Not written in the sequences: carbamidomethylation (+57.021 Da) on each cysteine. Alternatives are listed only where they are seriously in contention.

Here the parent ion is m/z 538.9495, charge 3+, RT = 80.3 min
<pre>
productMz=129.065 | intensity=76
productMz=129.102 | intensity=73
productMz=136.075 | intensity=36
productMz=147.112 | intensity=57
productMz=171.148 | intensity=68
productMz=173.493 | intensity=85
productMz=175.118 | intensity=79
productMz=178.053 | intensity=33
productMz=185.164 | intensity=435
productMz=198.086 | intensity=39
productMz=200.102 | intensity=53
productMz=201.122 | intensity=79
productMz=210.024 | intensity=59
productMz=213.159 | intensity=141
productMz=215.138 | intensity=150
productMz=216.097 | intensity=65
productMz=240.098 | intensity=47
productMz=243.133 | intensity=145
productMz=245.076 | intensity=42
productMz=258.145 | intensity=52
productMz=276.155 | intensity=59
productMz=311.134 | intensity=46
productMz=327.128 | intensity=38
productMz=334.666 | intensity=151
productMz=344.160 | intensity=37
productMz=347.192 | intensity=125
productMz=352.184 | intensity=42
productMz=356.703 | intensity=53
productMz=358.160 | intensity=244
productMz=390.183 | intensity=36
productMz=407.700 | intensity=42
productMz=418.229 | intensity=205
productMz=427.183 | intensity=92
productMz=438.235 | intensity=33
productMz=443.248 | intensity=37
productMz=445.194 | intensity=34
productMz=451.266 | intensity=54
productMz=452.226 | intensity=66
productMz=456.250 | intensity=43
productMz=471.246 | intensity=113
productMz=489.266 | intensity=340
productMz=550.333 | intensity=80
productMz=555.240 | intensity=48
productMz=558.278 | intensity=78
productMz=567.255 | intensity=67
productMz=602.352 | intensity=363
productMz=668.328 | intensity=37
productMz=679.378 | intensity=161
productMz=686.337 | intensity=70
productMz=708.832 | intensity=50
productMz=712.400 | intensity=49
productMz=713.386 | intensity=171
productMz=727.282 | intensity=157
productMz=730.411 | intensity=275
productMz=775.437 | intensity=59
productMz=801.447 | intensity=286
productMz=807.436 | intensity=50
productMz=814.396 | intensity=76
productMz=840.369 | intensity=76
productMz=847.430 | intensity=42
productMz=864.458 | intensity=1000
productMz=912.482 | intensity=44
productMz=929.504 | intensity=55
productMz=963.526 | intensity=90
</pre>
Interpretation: IEDLSQQAQLAAAEK (secure)
Modified residues: none
Monoisotopic mass: 1613.8261 Da
Precursor mass error: +0.4 ppm
Explained intensity: 50%
Backbone bonds with an ion: 13 of 14
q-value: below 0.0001
Organism: Mus musculus
Precursor neutral mass: 1613.827 Da
Annotated peaks:
y1: 147.112
y2: 276.155
y3: 347.192
y4: 418.229
y5: 489.266
y6: 602.352
y7: 730.411
y8: 801.447
y9: 929.504
b2: 243.133
b3: 358.160
b4: 471.246
b5: 558.278
b6: 686.337
b7: 814.396
y1-H2O: 129.102
y2-H2O: 258.145
y7-H2O: 712.400
y7-NH3: 713.386
y7-H2O^2+: 356.703
y9-NH3: 912.482
y9-H2O^2+: 456.250
b6-H2O: 668.328
a2: 215.138
a4: 443.248
int. SQ-H2O: 198.086
int. QA: 200.102
int. LS: 201.122
int. SQ: 216.097
int. ED: 245.076
int. EDLS: 445.194
Further peaks fit a co-eluting peptide: VVGKDYLLCDYNR (3+, m/z 538.94): y1 175.118, y3 452.226, y4 567.255, y5 727.282, b7 775.437, y6 840.369

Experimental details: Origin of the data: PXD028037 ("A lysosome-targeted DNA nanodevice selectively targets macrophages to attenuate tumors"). Taxonomy: Mus musculus. Proteolytic enzyme: trypsin. For these measurements the instrument was Orbitrap Fusion Lumos and fragmentation was done by HCD.